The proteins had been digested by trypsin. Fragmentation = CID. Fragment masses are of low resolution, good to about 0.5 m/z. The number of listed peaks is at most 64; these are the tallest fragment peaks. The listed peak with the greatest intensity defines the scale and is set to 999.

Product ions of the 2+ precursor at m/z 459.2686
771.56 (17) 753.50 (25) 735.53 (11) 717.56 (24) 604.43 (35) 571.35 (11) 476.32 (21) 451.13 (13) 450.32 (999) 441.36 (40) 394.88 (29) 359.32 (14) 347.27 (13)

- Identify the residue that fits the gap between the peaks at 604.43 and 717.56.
  The gap equals 113.13 and corresponds to leucine or isoleucine (L/I), which has a residue mass of 113.08.

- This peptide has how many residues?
  8 residues long.

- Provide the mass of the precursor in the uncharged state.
  It is 916.523 Da, since (m/z − 1.00728) × 2 gives that value.

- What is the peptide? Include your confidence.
    EAIKETVK (confidence 99%)

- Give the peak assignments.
  347.27 y3, 394.88 y7^2, 450.32 parent-H2O^2, 476.32 y4, 571.35 b5, 604.43 y5, 717.56 y6, 753.50 b7-H2O

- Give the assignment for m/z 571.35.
  The ion observed at m/z 571.35 is b5. It represents the first 5 residues (EAIKE), charge 1+.

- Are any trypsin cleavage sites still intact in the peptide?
  Yes, 1; the enzyme did not cut after K4.

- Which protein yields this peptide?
  Fructose-bisphosphate aldolase (fba, P67477), residues 266 to 273.